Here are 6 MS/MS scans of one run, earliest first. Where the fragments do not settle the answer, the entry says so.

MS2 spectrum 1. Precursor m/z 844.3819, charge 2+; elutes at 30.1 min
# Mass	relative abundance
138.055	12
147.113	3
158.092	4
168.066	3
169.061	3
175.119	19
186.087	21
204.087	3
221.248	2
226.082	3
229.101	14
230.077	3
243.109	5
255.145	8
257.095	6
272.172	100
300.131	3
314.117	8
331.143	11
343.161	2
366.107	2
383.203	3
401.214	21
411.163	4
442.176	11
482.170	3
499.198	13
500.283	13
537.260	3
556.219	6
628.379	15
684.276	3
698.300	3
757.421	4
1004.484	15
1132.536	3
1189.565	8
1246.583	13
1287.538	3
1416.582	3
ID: C[Pyro-carbamidomethyl]IGQGGQC[Carbamidomethyl]SEKVEPR
Confidence: 0.75
Not ruled out: -
Ions assigned: y1-NH3 at 158.092, y1 at 175.119, internal-GQ at 186.087, a2 at 229.101, internal-GQG at 243.109, y2-NH3 at 255.145, b2 at 257.095, y2 at 272.172, internal-GQGG at 300.131, b3 at 314.117, y3-H2O at 383.203, y3 at 401.214, b4 at 442.176, b5-NH3 at 482.170, b5 at 499.198, y4 at 500.283, b6 at 556.219, y5 at 628.379, b7 at 684.276, y6 at 757.421, y8 at 1004.484, y9 at 1132.536, y10 at 1189.565, y11 at 1246.583, b12 at 1287.538, b13 at 1416.582

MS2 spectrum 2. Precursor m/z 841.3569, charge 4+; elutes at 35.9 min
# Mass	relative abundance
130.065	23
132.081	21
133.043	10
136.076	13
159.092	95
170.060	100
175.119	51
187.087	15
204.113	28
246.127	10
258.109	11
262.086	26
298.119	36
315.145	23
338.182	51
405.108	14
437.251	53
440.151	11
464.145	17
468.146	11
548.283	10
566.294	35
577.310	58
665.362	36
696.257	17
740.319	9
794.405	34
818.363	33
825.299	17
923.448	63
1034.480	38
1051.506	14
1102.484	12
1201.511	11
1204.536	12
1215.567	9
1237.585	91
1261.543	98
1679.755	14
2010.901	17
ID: TC[Carbamidomethyl]SDIDEC[Carbamidomethyl]LEQPSVC[Carbamidomethyl]GSHAIC[Carbamidomethyl]NNHPGTFR via the M+1 peak
Confidence: 0.80
Not ruled out: TC[Carbamidomethyl]SDIDEC[Carbamidomethyl]LEQ[Deamidated]PSVC[Carbamidomethyl]GSHAIC[Carbamidomethyl]NNHPGTFR, probability 0.10
Ions assigned (top candidate): imm(C(cam)) at 133.043, y1 at 175.119, b2 at 262.086, b4 at 464.145, y5 at 577.310, y9 at 1102.484, y10 at 1215.567, y18 at 2010.901

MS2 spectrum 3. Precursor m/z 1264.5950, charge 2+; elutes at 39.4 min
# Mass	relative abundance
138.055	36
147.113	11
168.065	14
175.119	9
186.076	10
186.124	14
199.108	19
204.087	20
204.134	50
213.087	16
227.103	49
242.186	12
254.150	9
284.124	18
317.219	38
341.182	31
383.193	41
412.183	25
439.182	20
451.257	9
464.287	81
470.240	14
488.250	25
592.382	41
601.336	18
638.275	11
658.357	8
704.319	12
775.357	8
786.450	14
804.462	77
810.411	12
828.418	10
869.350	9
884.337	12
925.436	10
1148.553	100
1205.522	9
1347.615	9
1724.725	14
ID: LKPEPDAQC[Carbamidomethyl]AAFQEDPDKFLGK plus an aluminium ion in place of three protons (+23.958 Da), site not determined
Confidence: 0.40
Not ruled out: -
Ions assigned: y1 at 147.113, y2-H2O at 186.124, y2 at 204.134, b2 at 242.186, y3 at 317.219, internal-PDK at 341.182, b4-NH3 at 451.257, y4 at 464.287, internal-PDKF at 488.250, y5 at 592.382, internal-PDKFL at 601.336, internal-PDKFLG at 658.357, b6 at 704.319, b7 at 775.357, y7-H2O at 786.450, y7 at 804.462, b11 at 1205.522, b15 at 1724.725

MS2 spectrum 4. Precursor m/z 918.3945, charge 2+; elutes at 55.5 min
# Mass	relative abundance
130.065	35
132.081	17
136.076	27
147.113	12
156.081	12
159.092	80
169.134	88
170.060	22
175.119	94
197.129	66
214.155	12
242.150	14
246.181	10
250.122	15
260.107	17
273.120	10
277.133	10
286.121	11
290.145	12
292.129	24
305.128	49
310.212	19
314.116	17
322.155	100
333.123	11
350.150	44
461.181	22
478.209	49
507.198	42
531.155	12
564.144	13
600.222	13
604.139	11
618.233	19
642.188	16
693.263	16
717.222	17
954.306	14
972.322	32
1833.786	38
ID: WYQIGVVSWGEGC[Carbamidomethyl]DR with an aluminium ion in place of three protons (+23.958 Da); the site is not settled
Confidence: 0.40
Not ruled out: -
Ions assigned: imm(Y) at 136.076, imm(W) at 159.092, y1 at 175.119, internal-QI-CO at 214.155, internal-QI at 242.150, y2-NH3 at 273.120, y2 at 290.145, internal-YQ at 292.129, a2 at 322.155, b2 at 350.150, b3-NH3 at 461.181, b3 at 478.209, y4 at 507.198, y5-H2O at 642.188, y6 at 717.222, y8-H2O at 972.322

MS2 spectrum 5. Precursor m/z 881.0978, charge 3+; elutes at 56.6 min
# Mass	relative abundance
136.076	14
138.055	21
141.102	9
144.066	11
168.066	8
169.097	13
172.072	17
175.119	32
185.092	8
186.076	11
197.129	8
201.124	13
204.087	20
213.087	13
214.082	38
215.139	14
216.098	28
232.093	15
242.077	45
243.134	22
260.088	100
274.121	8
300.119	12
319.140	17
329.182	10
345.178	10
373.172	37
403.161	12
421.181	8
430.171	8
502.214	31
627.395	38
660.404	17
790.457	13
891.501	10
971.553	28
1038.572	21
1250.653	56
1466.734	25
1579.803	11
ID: [Carbamidomethyl]-SDIEIENGFISEPDFTYPLNKR
Confidence: 0.75
Not ruled out: -
Ions assigned: imm(Y) at 136.076, internal-NG at 172.072, y1 at 175.119, internal-PD-CO at 185.092, internal-IS at 201.124, internal-PD at 213.087, internal-IE-CO at 215.139, a2 at 232.093, b2-H2O at 242.077, internal-IE at 243.134, b2 at 260.088, internal-NGF at 319.140, a3 at 345.178, b3 at 373.172, b4 at 502.214, y5 at 627.395, y6 at 790.457, y7 at 891.501, y8 at 1038.572, y10 at 1250.653, y12 at 1466.734, y13 at 1579.803

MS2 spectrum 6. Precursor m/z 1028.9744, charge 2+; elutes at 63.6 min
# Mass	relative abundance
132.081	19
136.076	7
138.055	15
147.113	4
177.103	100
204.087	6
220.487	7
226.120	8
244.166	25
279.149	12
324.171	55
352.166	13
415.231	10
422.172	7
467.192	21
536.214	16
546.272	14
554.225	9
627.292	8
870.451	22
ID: [Carbamidomethyl]-FFDSFGDLSNPGAVMGNPK
Confidence: 0.40
Not ruled out: -
Ions assigned: y1 at 147.113, a1 at 177.103, internal-PGA at 226.120, y2 at 244.166, a2 at 324.171, b2 at 352.166, y4 at 415.231, b3 at 467.192, b4-H2O at 536.214, y5 at 546.272, b4 at 554.225, y9 at 870.451

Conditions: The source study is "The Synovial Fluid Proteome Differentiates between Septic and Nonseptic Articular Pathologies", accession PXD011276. organism=Equus caballus. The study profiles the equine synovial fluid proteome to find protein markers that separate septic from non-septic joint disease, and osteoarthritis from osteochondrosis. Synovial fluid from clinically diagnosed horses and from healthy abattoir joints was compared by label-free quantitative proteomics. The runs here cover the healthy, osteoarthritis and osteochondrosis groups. Synovial fluid treated with hyaluronidase, low-abundance proteins enriched with ProteoMiner beads, on-bead trypsin digestion with RapiGest; nano-LC C18 2 h gradient, Q Exactive HF positive DDA top12 HCD; Progenesis QI label-free quantification. Sample conditions: material: synovial fluid; health: osteoarthritis; extract: ProteoMiner low-abundance protein enrichment, on-bead tryptic digest. The sample was digested using trypsin.